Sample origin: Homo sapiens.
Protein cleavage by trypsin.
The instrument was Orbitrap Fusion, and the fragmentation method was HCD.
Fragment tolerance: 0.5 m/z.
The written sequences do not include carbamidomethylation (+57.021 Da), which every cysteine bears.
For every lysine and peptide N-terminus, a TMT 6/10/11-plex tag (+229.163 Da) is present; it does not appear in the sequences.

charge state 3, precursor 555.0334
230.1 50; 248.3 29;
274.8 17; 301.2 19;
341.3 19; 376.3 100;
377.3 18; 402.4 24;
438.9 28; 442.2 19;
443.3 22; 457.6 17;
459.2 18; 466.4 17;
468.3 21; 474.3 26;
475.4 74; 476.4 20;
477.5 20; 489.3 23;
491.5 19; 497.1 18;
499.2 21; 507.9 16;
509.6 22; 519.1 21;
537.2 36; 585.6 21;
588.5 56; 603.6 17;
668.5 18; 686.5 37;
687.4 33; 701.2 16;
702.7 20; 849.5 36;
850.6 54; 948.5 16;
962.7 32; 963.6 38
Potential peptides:
- LLETYLILVK	high
Precursor error: +2.8 ppm
Intensity explained: 37%
Backbone bonds with an ion: 6 of 9
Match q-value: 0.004
Stretches of unproven order: L1-T4
Assigned peaks:
376.3,y1
475.4,y2
588.5,y3
686.5,b4
849.5,b5
962.7,b6
489.3,y6++
476.4,y2 M+1
668.5,b4-H2O
377.3,y1 M+1